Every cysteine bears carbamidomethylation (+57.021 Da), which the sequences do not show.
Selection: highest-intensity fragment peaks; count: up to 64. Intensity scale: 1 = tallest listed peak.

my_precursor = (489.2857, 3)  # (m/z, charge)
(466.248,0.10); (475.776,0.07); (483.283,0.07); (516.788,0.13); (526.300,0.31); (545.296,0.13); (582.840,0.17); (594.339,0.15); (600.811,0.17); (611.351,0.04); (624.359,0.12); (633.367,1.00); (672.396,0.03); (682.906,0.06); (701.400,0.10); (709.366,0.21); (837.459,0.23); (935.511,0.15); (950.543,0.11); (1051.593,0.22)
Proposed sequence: TVTLTLKDKGFSR (near certain)
PTMs: none
Calculated mass: 1464.8300 Da
Mass error: +3.6 ppm
Intensity explained: 79%
Bonds covered: 9 of 12
Order taken from the database: G10-R13
Annotated peaks: y4+ = 466.248; y8++ = 475.776; precursor-H2O+++ = 483.283; y9++ = 526.300; y10++ = 582.840; y5+ = 594.339; y11-H2O++ = 624.359; y11++ = 633.367; y12++ = 682.906; y6+ = 709.366; y7+ = 837.459; y8+ = 950.543; y9+ = 1051.593

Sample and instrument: Taxonomy: Arabidopsis thaliana. Sample conditions: strain: Col-0; time: 2.5 weeks growth; medium: soil, 16 hour photoperiod. Proteins were cut into peptides with trypsin. Measurements were performed with Q Exactive as the instrument.